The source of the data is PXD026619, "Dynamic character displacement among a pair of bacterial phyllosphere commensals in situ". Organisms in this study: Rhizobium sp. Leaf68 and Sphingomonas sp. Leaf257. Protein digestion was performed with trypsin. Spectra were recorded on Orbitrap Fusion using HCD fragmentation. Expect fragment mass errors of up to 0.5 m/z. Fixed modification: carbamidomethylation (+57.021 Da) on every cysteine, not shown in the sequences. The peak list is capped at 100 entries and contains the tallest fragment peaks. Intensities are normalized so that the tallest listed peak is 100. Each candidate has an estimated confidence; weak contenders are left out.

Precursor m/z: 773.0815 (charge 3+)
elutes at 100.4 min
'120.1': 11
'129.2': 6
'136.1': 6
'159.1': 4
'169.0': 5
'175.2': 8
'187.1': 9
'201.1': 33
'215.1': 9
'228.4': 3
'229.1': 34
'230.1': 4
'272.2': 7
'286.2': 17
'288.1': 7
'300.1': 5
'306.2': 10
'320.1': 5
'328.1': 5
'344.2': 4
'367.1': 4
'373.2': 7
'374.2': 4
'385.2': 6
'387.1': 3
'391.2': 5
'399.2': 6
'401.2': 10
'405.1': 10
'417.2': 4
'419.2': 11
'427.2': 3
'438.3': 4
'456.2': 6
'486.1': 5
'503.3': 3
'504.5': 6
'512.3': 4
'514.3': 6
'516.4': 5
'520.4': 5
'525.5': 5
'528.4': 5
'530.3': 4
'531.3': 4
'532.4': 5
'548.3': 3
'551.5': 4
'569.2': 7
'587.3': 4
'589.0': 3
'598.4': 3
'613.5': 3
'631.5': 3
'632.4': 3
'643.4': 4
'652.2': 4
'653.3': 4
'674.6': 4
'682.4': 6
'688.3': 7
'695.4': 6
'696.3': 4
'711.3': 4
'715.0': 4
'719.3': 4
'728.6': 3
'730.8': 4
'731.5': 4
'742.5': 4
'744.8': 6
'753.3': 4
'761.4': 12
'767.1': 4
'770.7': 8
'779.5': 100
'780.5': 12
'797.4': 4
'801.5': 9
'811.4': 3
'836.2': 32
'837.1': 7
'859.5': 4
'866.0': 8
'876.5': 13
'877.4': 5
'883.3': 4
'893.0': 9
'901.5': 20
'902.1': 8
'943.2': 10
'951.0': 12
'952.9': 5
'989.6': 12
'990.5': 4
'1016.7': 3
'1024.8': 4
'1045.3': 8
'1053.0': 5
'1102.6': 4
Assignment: VEGFTLLPASEALLDEESIKR
Certainty: 99%
Mods: none | Formula: C103H169N25O35 | Calculated monoisotopic mass: 2316.2213 Da | Precursor error: +0.6 ppm | Matched intensity: 43% | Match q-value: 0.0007 | Protein match: Transcription-repair-coupling factor (mfd, A0ABU5LNW5) | Neutral mass: 2316.223 Da | Residues the ladder does not order: V1-E2, P8-A9, S10-E11, S18-K20
Peak assignments:
- y1, 175.2
- y4, 503.3
- y5, 632.4
- y6, 761.4
- y7, 876.5
- y8, 989.6
- y9, 1102.6
- y10++, 587.3
- y12++, 695.4
- y14++, 779.5
- y15++, 836.2
- y16++, 893.0
- y17++, 943.2
- y19++, 1045.3
- b2, 229.1
- b3, 286.2
- a2, 201.1
- imm(F), 120.1
- y7 iso1, 877.4
- y8 iso1, 990.5